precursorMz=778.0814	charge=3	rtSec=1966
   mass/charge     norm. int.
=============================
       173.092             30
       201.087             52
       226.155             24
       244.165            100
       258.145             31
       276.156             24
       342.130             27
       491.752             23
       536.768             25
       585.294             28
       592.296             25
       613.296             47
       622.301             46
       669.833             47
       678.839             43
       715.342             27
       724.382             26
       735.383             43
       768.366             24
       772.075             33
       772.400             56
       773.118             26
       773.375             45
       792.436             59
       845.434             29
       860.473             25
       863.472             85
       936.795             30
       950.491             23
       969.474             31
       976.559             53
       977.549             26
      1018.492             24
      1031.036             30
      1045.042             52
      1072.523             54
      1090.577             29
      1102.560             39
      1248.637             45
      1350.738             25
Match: KLDSTQTAHSSSLIAGHTGPVPK
Certainty: probable
Other contenders: none found
Modifications: none
Molecular formula: C100H166N30O34
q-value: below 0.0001
Organism: Mus musculus
Order taken from the database: L2-A8, G16-V21, P22-K23
Matched peaks: 244.165 [y2 +PK], 792.436 [y8], 863.472 [y9 +A], 976.559 [y10 +I], 1350.738 [y14], 1102.560 [y22++], 845.434 [b8], 491.752 [b9++ +H], 622.301 [b12++ +SSS], 678.839 [b13++ +L], 735.383 [b14++ +I], 1045.042 [b21++], 226.155 [y2-H2O], 613.296 [b12-H2O++], 669.833 [b13-H2O++], 772.075 [precursor-H2O+++], 772.400 [precursor-NH3+++], 173.092 [internal TA]

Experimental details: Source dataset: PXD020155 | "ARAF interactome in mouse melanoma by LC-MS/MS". This sample is of Mus musculus origin. Conditions of this sample: strain: NRAS-mutated mouse melanoma cells; material: cultured melanoma cells; medium: HAM F-12 with 10% fetal bovine serum; extract: anti-ARAF immunoprecipitation, on-bead tryptic digest. Cleavage enzyme: trypsin. Mass spectrometer: Q Exactive HF-X. Fragmentation method: HCD.